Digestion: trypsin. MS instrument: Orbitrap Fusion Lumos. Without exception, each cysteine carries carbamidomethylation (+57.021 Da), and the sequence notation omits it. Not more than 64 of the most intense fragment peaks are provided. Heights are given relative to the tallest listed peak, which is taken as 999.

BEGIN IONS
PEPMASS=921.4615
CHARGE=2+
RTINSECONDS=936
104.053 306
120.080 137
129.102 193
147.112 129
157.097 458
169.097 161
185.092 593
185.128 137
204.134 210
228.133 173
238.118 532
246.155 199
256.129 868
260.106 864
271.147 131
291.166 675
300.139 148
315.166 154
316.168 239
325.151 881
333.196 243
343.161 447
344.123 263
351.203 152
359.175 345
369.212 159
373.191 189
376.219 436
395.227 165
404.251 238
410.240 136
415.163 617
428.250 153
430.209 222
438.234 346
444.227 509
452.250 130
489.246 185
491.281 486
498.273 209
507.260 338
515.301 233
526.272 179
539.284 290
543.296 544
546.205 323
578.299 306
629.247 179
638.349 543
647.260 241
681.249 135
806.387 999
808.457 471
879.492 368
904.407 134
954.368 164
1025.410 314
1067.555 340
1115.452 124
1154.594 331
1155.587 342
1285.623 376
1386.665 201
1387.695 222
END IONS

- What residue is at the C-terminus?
  Lysine [K].

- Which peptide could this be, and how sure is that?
  SPASLTMSGMAGLFSISGK (prob. 99%)

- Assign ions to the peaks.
  104.053 (imm(M)) | 120.080 (imm(F)) | 129.102 (y_1-H2O) | 147.112 (y_1) | 157.097 (a_2) | 169.097 (int(PA)) | 185.092 (b_2) | 204.134 (y_2) | 228.133 (a_3) | 238.118 (b_3-H2O) | 256.129 (b_3) | 260.106 (int(GMA)) | 291.166 (y_3) | 315.166 (a_4) | 325.151 (b_4-H2O) | 343.161 (b_4) | 369.212 (int(PASL)) | 373.191 (int(MAGL)) | 404.251 (y_4) | 438.234 (b_5-H2O) | 491.281 (y_5) | 539.284 (b_6-H2O) | 638.349 (y_6) | 808.457 (y_8) | 879.492 (y_9) | 1067.555 (y_11) | 1154.594 (y_12) | 1155.587 (y_12 isotope) | 1285.623 (y_13) | 1386.665 (y_14)

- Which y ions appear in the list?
  y1, y2, y3, y4, y5, y6, y8, y9, y11, y12, y13 and y14.

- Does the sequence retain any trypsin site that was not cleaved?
  No.

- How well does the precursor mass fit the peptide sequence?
  Since the calculated m/z is 921.4604, the error works out to +1.2 ppm.

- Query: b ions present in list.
  b2, b3 and b4.